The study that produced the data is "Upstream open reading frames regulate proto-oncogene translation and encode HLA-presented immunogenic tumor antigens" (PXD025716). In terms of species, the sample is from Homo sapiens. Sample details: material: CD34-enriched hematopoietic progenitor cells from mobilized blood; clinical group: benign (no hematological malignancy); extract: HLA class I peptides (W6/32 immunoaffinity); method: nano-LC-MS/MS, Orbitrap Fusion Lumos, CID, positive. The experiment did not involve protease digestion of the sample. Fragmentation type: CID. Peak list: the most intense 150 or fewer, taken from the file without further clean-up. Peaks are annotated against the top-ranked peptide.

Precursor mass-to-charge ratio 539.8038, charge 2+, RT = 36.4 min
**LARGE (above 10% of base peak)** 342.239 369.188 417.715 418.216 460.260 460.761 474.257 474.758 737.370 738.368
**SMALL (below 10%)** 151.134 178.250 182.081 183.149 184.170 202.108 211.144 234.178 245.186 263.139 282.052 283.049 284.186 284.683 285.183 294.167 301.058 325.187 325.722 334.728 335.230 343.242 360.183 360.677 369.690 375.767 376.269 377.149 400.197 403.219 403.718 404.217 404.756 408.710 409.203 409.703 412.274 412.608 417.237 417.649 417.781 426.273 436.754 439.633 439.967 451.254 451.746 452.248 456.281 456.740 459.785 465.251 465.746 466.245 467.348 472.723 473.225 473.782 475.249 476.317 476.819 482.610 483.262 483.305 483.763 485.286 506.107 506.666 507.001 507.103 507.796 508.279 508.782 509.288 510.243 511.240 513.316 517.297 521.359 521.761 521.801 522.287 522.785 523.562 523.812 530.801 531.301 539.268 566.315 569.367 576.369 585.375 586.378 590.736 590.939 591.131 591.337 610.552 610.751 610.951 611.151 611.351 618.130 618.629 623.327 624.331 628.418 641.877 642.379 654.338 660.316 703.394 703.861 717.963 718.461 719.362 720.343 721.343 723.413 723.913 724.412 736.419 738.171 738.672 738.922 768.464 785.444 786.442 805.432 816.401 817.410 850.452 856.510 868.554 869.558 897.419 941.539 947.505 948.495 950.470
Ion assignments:
- y2 +IL, 245.186
- y3 +P, 342.239
- y4 +N, 456.281
- y5 +L, 569.367
- y7 +TD, 785.444
- y8 +R, 941.539
- b2 +HR, 294.167
- b4 +TD, 510.243
- b5 +L, 623.327
- b6 +N, 737.370
- b6++, 369.188
- b7++ +P, 417.715
- b8 +I, 947.505
- b8++, 474.257
- b6-H2O, 719.362
- b6-NH3, 720.343
- b6-H2O++, 360.183
- b6-NH3++, 360.677
- b7-H2O++, 408.710
- b7-NH3++, 409.203
- b8-H2O++, 465.251
- b8-NH3++, 465.746
- precursor-H2O++, 530.801
- int. PI-CO, 183.149
- int. PI, 211.144
- int. LNP, 325.187
- y3 iso1, 343.242
- b6++ iso1, 369.690
- b7-NH3++ iso1, 409.703
- b7++ iso1, 418.216
- b8-NH3++ iso1, 466.245
- b8++ iso1, 474.758
- b5 iso1, 624.331
- b6-NH3 iso1, 721.343
- b6 iso1, 738.368
- y7 iso1, 786.442
Candidates:
1) HRTDLNPIL, near certain
Modifications: none
Chemical formula: C47H79N15O14
Theoretical neutral mass: 1077.5931 Da
Mass error: -0.0 ppm
Protein: Cyclic AMP-responsive element-binding protein 5 (CREB5, Q02930)
Location: 500-508